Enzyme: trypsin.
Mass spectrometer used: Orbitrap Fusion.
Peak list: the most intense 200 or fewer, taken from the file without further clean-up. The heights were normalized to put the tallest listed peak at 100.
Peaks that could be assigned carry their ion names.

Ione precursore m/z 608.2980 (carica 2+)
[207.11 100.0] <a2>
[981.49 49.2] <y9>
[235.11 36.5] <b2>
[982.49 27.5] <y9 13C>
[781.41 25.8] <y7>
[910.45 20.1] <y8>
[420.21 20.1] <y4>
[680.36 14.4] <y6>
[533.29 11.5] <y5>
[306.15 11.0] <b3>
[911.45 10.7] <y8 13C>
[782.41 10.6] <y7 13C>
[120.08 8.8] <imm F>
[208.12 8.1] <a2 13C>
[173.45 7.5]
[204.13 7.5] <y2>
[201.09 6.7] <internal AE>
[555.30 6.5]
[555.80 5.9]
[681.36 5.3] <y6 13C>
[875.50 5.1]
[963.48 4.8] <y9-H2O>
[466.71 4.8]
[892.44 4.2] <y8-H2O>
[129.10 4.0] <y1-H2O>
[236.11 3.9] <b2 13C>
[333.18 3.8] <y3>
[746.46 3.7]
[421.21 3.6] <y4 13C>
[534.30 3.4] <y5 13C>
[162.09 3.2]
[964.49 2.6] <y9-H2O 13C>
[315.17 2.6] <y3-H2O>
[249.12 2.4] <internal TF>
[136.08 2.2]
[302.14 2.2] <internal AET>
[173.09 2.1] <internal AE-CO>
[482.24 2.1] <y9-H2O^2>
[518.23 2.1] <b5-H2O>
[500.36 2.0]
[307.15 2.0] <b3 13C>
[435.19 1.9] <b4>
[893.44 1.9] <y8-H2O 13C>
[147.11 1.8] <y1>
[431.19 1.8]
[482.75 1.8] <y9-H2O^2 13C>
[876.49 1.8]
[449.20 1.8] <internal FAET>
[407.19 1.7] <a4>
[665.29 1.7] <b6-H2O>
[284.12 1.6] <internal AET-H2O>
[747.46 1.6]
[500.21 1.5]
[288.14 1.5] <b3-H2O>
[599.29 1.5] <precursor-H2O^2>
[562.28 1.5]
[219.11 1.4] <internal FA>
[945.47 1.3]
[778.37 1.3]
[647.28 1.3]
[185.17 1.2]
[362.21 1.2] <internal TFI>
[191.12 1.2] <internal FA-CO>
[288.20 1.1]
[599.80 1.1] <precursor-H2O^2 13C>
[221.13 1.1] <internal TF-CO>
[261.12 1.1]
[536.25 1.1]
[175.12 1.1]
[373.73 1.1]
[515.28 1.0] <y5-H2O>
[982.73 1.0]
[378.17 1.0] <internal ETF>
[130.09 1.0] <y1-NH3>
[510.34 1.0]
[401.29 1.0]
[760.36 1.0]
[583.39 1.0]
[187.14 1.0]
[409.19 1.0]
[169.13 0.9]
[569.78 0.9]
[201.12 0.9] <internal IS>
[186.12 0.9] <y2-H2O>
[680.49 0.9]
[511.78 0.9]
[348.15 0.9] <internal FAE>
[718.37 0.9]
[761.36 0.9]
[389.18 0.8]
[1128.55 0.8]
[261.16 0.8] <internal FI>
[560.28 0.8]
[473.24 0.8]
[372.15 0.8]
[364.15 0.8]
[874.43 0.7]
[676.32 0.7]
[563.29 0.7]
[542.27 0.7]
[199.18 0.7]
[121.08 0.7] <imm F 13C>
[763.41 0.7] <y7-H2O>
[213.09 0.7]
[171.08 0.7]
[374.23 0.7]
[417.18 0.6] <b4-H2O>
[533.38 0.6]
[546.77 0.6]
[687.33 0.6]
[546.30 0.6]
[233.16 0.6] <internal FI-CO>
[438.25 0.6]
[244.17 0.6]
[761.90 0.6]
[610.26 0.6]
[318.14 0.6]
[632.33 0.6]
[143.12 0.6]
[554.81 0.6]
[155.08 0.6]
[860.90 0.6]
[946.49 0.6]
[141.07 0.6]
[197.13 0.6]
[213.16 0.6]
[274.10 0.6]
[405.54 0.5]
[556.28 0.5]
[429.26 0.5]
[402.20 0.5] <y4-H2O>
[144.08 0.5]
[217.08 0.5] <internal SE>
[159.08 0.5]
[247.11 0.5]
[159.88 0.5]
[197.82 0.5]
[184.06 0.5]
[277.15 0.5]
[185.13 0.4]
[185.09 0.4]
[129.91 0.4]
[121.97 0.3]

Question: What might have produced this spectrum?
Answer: SFAETFISEGK [secure, 99%]

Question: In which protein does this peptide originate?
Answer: Translation initiation factor IF-2 (infB, A0ABV2G4P3, Enterocloster citroniae), residues 907 to 917 (other genes whose proteins hold it: 2).

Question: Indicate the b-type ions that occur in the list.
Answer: b2, b3 and b4.

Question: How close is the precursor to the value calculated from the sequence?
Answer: Theoretical m/z = 608.2982, thus error = -0.4 ppm.